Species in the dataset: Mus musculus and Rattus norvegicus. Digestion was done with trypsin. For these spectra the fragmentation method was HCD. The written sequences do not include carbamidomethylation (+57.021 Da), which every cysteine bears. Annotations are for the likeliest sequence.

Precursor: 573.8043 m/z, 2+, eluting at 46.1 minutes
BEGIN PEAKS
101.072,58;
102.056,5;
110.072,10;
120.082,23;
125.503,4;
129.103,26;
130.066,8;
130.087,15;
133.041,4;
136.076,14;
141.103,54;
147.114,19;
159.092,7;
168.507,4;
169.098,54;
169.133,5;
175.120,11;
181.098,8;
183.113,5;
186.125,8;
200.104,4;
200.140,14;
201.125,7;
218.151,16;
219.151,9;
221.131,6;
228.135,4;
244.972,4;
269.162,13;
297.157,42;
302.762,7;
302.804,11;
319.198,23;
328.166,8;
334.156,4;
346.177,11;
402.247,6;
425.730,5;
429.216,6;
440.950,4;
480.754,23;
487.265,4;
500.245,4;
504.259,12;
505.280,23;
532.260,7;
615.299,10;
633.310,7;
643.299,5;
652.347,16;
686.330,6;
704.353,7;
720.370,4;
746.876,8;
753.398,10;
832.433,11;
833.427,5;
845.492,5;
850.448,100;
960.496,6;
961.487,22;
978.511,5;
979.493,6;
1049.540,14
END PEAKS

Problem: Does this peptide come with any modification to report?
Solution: The answer is no.

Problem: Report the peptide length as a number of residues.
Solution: Residues: 10.

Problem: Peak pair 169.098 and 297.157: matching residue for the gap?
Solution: The two peaks differ by 128.059; this matches glutamine (Q), residue mass 128.059.

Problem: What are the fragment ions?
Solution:
101.07  imm. Q
120.08  imm. F
129.10  y1-H2O
130.09  y1-NH3
141.10  a2
147.11  y1
159.09  imm. W
169.10  b2
200.10  AQ internal
200.14  y2-H2O
201.13  y2-NH3
218.15  y2
269.16  a3
297.16  b3
319.20  y3
328.17  PTF-H2O internal
334.16  FW internal
346.18  PTF internal
425.73  y7++
480.75  y8-H2O++
487.27  y4-H2O
505.28  y4
532.26  PTFW internal
633.31  PTFWT internal
652.35  y5
753.40  y6
832.43  y7-H2O
833.43  y7-NH3
850.45  y7
960.50  y8-H2O
961.49  y8-NH3
978.51  y8
1049.54  y9

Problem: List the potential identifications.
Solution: PAQPTFWTAK (prob. 99%)